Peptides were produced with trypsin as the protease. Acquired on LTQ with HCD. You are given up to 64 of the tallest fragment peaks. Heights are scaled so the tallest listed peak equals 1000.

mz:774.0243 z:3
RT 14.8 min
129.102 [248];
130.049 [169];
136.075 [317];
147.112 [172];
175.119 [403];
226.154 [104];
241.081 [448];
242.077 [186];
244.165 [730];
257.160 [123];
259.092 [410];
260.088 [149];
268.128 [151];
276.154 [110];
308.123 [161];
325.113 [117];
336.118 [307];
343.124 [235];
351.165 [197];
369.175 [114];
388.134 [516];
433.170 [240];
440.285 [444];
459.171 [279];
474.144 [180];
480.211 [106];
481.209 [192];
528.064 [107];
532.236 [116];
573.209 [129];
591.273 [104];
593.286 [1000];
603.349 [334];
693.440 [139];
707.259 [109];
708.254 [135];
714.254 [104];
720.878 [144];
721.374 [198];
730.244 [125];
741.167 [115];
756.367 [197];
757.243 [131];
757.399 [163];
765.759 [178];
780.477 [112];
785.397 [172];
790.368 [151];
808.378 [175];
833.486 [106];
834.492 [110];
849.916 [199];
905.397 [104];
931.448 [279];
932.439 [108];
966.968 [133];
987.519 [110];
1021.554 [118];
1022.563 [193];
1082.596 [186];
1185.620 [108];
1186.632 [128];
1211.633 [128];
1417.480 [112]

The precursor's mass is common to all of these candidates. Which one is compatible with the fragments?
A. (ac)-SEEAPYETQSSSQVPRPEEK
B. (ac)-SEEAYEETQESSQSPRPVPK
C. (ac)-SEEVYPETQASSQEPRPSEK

(ac)-SEEAYEETQESSQSPRPVPK, labeled B. The b and y ion matches total 8 for A, 16 for B and 6 for C.

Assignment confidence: 0.99
Peak identities: {"129.102": "y1-H2O", "130.049": "b1", "136.075": "imm(Y)", "147.112": "y1", "226.154": "y2-H2O", "241.081": "b2-H2O", "244.165": "y2", "259.092": "b2", "388.134": "b3", "440.285": "y4", "459.171": "b4", "693.440": "y6", "720.878": "y13++", "721.374": "y13++ M+1", "780.477": "y7", "785.397": "y14++", "849.916": "y15++", "931.448": "y16++", "966.968": "y17++", "1082.596": "y10", "1211.633": "y11"}